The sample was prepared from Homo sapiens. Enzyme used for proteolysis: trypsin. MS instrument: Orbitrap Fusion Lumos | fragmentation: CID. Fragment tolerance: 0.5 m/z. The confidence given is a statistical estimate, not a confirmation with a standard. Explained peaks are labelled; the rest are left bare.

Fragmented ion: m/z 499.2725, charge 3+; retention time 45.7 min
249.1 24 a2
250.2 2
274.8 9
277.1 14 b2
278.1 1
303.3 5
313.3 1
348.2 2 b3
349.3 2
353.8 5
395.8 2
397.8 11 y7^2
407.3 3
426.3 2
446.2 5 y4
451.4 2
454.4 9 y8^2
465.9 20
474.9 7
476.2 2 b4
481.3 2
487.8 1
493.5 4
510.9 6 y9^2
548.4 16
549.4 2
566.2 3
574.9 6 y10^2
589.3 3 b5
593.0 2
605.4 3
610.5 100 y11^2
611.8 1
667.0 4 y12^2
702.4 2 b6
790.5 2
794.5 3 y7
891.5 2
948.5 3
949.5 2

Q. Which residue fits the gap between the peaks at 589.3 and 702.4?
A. The gap comes to 113.1. The residue that fits is leucine or isoleucine (L/I), residue mass 113.1.

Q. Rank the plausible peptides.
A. YIAQLLPHNEAAR
Confidence in the match: secure

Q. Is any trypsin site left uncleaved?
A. No missed sites.